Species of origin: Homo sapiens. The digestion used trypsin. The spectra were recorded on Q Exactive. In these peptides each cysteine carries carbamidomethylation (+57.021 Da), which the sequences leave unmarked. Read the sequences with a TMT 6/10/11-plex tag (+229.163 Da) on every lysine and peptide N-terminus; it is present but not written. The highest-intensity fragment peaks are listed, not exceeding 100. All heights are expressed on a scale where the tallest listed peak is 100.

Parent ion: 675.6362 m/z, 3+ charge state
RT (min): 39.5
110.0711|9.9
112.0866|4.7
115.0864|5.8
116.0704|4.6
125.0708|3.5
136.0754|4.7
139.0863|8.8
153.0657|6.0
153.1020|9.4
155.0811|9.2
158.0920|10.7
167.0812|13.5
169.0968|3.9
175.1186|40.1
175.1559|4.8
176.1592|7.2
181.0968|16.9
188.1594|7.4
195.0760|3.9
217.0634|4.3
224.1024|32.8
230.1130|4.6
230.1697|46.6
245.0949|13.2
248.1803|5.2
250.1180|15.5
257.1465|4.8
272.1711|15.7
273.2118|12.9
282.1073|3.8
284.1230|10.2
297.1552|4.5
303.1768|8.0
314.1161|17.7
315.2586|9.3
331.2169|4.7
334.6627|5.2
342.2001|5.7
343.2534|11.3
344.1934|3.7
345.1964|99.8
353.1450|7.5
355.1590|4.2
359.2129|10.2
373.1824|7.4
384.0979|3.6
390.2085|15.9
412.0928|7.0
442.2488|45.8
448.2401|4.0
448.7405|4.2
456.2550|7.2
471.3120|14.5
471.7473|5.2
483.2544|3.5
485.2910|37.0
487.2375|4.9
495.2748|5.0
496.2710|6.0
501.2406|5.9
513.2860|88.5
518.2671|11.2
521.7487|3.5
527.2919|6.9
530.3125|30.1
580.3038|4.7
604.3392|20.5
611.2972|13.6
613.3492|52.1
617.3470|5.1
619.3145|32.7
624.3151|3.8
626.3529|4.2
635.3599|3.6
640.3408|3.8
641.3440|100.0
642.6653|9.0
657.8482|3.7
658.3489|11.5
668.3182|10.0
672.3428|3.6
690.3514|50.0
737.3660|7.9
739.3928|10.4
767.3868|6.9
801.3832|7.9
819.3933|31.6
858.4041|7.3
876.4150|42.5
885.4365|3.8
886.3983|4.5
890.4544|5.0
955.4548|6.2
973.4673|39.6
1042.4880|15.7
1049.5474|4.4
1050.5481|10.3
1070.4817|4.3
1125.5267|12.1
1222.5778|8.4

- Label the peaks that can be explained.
  imm. R-NH3 (112.0866), internal-PG (155.0811), y1-NH3 (158.0920), internal-PA (169.0968), y1 (175.1186), internal-TQ (230.1130), cleaved tag (230.1697), internal-PM[Oxidation] (245.0949), internal-PGE (284.1230), internal-PAQ (297.1552), y3 (303.1768), b1 (345.1964), internal-PGEA (355.1590), y4-NH3 (373.1824), y4 (390.2085), internal-PM[Oxidation]S[Phospho] (412.0928), b2 (442.2488), a3 (485.2910), y10^2+ (487.2375), b3-H2O (495.2748), y5-NH3 (501.2406), b3 (513.2860), y5 (518.2671), y11-H3PO4^2+ (521.7487), a4 (613.3492), y6 (619.3145), b4-NH3 (624.3151), b4 (641.3440), y7-H2O (672.3428), y7 (690.3514), y8-H2O (801.3832), y8 (819.3933), y9-H2O (858.4041), y9 (876.4150), b6 (885.4365), y10-H2O (955.4548), y10 (973.4673), y11-H3PO4 (1042.4880)

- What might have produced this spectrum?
  DPAQPM[Oxidation]S[Phospho]PGEATQSGAR (0.99)

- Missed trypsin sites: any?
  No missed cleavages.